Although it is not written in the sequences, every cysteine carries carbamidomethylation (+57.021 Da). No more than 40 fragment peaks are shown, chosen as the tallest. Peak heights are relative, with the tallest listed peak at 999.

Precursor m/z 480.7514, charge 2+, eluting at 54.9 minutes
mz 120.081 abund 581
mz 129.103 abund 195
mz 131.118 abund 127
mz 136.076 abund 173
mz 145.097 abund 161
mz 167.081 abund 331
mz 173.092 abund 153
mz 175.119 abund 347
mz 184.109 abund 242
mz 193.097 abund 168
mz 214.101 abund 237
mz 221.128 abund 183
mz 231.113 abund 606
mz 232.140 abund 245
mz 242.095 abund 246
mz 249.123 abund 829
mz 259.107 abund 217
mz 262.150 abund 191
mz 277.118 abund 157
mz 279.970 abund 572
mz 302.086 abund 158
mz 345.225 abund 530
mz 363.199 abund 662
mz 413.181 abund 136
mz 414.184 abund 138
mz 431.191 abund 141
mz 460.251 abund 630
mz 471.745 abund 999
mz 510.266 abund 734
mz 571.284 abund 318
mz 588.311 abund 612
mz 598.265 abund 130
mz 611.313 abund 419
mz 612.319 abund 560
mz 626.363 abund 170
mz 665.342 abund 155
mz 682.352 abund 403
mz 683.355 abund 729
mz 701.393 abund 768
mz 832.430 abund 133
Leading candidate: QMLQDLGR (confidence 0.99)
Modifications: none; Monoisotopic mass: 959.4859 Da; Bonds covered: 7 of 7; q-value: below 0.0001; Order not shown by the fragments: none
Assigned peaks: y1 = 175.119; y2 = 232.140; b2-H2O = 242.095; y3 = 345.225; y4 = 460.251; parent-H2O++ = 471.745; y5-NH3 = 571.284; y5 = 588.311; b5-H2O = 598.265; y6 = 701.393; y7 = 832.430

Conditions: Sample conditions: organism: Liquorilactobacillus hordei; strain: TMW 1.1822; material: whole culture cells; treatment: none (single culture); time: 10 hour; medium: water kefir medium. Digestion protease: trypsin. The instrument in this experiment was Q Exactive HF; ions were fragmented by HCD.